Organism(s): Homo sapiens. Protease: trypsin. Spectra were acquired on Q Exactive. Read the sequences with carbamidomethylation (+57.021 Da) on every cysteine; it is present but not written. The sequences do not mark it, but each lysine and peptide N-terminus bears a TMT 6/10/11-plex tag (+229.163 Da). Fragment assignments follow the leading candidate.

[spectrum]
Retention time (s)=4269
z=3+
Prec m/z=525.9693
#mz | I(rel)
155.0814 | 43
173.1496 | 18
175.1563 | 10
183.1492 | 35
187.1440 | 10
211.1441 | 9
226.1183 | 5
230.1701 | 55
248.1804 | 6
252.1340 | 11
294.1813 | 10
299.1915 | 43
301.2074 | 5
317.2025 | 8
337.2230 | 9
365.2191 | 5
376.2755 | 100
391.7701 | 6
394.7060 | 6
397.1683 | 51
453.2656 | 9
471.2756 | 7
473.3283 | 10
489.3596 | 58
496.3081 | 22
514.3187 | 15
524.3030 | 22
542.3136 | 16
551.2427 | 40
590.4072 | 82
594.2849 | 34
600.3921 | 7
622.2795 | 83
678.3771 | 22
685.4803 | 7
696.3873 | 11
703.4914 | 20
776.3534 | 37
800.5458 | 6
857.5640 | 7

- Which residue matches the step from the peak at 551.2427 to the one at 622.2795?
  Subtraction gives 71.0368, which matches the residue mass of alanine (A) (71.0371).

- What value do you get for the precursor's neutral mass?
  Computed: 1574.886 Da. Method: (m/z − 1.00728) × 3.

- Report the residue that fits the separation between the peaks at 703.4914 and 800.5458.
  The observed gap, 97.0544, agrees with the residue mass of proline (P), 97.0528.

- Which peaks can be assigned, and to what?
  internal-PG = 155.08, internal-PL-CO = 183.15, internal-PL = 211.14, internal-PGA = 226.12, whole tag = 230.17, internal-PGP = 252.13, internal-PGPL = 365.22, y1 = 376.28, y5-H2O 2+ = 391.77, b1 = 397.17, b3-H3PO4 = 453.27, y2 = 489.36, b4-H3PO4 = 524.30, b3 = 551.24, y3 = 590.41, a4 = 594.28, b4 = 622.28, b6-H3PO4 = 678.38, y4-H2O = 685.48, y4 = 703.49, b6 = 776.35, y5 = 800.55, y6 = 857.56

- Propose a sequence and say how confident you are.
  S(ph)PGAPGPLTLK (prob. 99%)